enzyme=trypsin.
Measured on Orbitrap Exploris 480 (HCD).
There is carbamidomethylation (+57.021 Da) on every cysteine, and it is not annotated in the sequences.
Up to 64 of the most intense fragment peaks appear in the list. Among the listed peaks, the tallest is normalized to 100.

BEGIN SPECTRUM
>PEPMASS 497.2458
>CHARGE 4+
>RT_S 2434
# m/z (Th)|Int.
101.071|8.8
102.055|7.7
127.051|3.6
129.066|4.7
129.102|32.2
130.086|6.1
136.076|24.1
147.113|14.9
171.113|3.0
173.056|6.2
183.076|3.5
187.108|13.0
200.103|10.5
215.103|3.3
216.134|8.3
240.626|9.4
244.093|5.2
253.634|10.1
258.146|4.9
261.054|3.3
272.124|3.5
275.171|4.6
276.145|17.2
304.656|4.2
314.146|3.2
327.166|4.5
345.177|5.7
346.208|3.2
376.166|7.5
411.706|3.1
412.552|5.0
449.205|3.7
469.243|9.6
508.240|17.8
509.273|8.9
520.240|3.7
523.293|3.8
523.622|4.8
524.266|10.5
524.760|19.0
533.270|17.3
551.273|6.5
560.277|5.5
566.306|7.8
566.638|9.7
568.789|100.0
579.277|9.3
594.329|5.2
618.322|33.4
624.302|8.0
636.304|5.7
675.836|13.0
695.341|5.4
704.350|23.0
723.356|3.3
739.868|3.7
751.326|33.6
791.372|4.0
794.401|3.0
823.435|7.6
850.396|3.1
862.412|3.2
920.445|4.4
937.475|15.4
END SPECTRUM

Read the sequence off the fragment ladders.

Precursor m/z 497.2458 at 4+ works out to 1984.954 Da neutral mass.

In the y series, reading runs from the C-terminus and begins at water plus a proton (19.018):
y1 147.113: +128.095 = K
y2 275.171: +128.058 = Q
y3 346.208: +71.037 = A
y4 509.273: +163.065 = Y
y5 624.302: +115.029 = D
y7 823.435: +199.133 = a gap that may be A + K (this step gives no order)
y8 937.475: +114.040 = N
MH+ - last y ion: 1048.49 = an unassigned stretch

b series, N-terminal residue first, counted from a proton (1.007):
b2 216.134: +215.127 = a gap that may be K + S (this step gives no order)
b3 345.177: +129.043 = E
b4 508.240: +163.063 = Y
b5 579.277: +71.037 = A
b6 636.304: +57.027 = G
b7 751.326: +115.022 = D
b8 850.396: +99.070 = V

The complement of y 937.475 lies 199.10 from b 850.396: a gap that may be A + Q (this step gives no order)

These steps get as far as [215.127 Da]EYAGDV[199.10 Da]N[199.133 Da]DYAQK, leaving the gaps open.

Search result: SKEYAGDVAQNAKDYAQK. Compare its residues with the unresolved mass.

Gap 215.127 -> SK (215.127)
Gap 199.10 -> AQ (199.096)
Gap 199.133 -> AK (199.132)
Peptide mass: 1984.949 Da (calculated).

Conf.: high
Annotated peaks:
  101.071 immonium Q
  102.055 immonium E
  129.066 int AG
  129.102 y1-H2O
  130.086 y1-NH3
  136.076 immonium Y
  147.113 y1
  171.113 int VA
  173.056 int GD
  187.108 int DV-CO
  200.103 int AQ
  215.103 int DV
  216.134 b2
  244.093 int AGD
  258.146 y2-NH3
  272.124 int GDV
  275.171 y2
  314.146 int AQN
  327.166 b3-H2O
  345.177 b3
  346.208 y3
  376.166 b7²⁺
  412.552 y11³⁺
  469.243 y8²⁺
  508.240 b4
  509.273 y4
  524.266 y9-H2O²⁺
  524.760 y9-NH3²⁺
  533.270 y9²⁺
  560.277 y10-NH3²⁺
  568.789 y10²⁺
  579.277 b5
  618.322 y11²⁺
  624.302 y5
  636.304 b6
  675.836 y12²⁺
  695.341 y13-H2O²⁺
  704.350 y13²⁺
  739.868 y14²⁺
  751.326 b7
  823.435 y7
  850.396 b8
  937.475 y8